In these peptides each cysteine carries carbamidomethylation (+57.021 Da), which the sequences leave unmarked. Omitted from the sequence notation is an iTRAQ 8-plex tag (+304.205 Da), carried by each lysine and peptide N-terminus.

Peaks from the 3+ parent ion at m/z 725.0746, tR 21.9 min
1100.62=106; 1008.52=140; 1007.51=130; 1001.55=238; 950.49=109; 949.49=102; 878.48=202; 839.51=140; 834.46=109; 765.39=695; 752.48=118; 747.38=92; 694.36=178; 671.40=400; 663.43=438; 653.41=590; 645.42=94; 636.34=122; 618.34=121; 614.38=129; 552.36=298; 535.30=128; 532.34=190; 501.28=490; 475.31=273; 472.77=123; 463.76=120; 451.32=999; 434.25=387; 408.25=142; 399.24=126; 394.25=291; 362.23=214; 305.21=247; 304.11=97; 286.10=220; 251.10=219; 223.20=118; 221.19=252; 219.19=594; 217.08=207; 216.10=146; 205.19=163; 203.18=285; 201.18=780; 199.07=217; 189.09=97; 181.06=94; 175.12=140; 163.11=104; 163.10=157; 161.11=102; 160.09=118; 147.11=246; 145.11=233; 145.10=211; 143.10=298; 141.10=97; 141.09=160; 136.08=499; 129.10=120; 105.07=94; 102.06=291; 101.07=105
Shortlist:
  GLGLTSEGVSESVTTK, 99%
Mods: only the fixed ones
Intensity explained: 28%
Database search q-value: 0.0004
Source protein: UspA domain-containing protein (MAE_43685, B3DFA2)
Protein's organism: Microcystis aeruginosa
Order not fixed by the main ion series: T5-E11
Assignments: {"immonium E": 102.06, "internal SES-H2O": 286.10, "internal SES": 304.11, "tag ion": 305.21, "b1+": 362.23, "y1+": 451.32, "b2+": 475.31, "b3+": 532.34, "y2+": 552.36, "b4+": 645.42, "y3+": 653.41, "y4+": 752.48, "y5+": 839.51, "b8-H2O+": 1001.55, "b9-H2O+": 1100.62}

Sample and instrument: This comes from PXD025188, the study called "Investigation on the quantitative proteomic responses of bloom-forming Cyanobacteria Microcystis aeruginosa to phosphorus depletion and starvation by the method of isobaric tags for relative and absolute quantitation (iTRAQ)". The sample originates from Microcystis aeruginosa. Sample conditions: strain: FACHB-905; material: cells; medium: BG-11 with varied phosphorus; time: 7 days; mixed conditions: phosphorus 5.4 mg/L (2 replicates), 0.054 mg/L (3 replicates), 0 mg/L (3 replicates); fraction: SCX fraction 5. The peptides result from digestion with trypsin. The spectra come from Q Exactive HF, and fragmentation was by HCD.